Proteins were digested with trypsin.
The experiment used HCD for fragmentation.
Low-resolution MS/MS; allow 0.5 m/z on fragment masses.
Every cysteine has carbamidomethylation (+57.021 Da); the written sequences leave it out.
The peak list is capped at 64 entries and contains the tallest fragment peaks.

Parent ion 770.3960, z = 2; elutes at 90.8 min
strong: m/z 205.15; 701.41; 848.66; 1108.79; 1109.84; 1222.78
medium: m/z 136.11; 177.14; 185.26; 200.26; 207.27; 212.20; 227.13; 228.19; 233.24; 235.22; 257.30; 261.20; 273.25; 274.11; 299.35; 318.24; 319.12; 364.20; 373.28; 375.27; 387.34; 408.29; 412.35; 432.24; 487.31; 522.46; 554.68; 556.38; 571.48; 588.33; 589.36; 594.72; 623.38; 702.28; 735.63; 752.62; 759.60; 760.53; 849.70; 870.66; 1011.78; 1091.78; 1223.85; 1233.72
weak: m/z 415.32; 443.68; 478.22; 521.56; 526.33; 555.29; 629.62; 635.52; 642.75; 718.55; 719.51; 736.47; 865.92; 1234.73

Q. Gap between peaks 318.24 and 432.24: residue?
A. They sit 114.00 apart, and that matches asparagine (N) (residue mass 114.04).

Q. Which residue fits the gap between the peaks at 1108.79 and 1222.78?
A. The difference is 113.99, which corresponds to asparagine (N), residue mass 114.04.

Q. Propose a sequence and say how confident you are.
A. GFINPYFITNPEK
Conf.: 99%

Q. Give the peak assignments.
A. immonium Y at 136.11, a2 at 177.14, b2 at 205.15, b3 at 318.24, y3 at 373.28, b4-NH3 at 415.32, b4 at 432.24, y4 at 487.31, y5 at 588.33, y5 13C at 589.36, y6 at 701.41, y6 13C at 702.28, y7 at 848.66, y7 13C at 849.70, y9 at 1108.79, y9 13C at 1109.84, y10 at 1222.78, y10 13C at 1223.85

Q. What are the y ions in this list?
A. y3, y4, y5, y6, y7, y9 and y10.